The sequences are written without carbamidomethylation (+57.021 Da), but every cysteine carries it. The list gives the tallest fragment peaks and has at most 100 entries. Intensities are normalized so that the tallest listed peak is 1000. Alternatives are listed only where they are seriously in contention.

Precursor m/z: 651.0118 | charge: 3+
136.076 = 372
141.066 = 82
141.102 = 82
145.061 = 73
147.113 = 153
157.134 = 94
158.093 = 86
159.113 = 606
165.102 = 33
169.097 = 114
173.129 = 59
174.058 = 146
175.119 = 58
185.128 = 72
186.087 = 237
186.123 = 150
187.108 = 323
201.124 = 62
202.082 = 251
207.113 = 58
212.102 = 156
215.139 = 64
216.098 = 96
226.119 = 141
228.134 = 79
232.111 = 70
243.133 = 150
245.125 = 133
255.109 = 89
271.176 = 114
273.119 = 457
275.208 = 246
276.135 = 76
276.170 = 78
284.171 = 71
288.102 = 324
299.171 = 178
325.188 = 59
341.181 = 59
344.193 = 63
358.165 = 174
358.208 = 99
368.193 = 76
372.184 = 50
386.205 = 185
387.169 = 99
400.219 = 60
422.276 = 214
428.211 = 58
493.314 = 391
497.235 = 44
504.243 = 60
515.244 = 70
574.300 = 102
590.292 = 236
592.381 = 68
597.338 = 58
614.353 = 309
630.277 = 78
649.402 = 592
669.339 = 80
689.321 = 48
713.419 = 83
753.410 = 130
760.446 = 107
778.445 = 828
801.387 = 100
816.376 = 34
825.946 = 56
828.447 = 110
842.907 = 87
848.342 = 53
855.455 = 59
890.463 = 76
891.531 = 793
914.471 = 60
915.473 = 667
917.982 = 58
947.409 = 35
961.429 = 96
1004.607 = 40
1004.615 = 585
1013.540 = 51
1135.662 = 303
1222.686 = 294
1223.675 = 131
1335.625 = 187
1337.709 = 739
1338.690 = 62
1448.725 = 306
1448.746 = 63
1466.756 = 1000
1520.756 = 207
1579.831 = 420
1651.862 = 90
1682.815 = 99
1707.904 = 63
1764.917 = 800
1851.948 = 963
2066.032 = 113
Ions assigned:
y1 +K 147.113
y2 +K 275.208
y3 +F 422.276
y4 +A 493.314
y5 +V 592.381
y6 +G 649.402
y7 +E 778.445
y8 +I 891.531
y9 +L 1004.615
y10 +M 1135.662
y11 +S 1222.686
y12 +D 1337.709
y13 +E 1466.756
y14 +L 1579.831
y15^2+ +A 825.946
y16 +G 1707.904
y17 +G 1764.917
y18 +S 1851.948
b2 +VS 187.108
b5 +GGA 372.184
b9 816.376
b10 +M 947.409
y13-H2O 1448.746
b2-H2O 169.097
b3-H2O 226.119
a2 159.113
a5 344.193
int SG 145.061
int AL-CO 157.134
int AL 185.128
int GGA 186.087
int SGG 202.082
int LE-CO 215.139
int GVA 228.134
int LE 243.133
int SGGA 273.119
int FK 276.170
int GGAL 299.171
Candidates:
1. VSGGALEDSMLIEGVAFKK (99%)
PTMs: none; Molecular formula: C86H143N21O28S; Calculated monoisotopic mass: 1950.0132 Da; Intensity explained: 62%; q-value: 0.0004; From protein: T-complex protein 1 subunit eta (NEMVEDRAFT_v1g238513, A7RIF0); Position in protein: 199-217; Species: Nematostella vectensis; Order not fixed by the main ion series: none

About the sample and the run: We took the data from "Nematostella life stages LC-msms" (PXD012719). The sample originates from Nematostella vectensis. The digestion used trypsin. The instrument in this experiment was Q Exactive. Note that fragments of known charge are reported as if singly charged.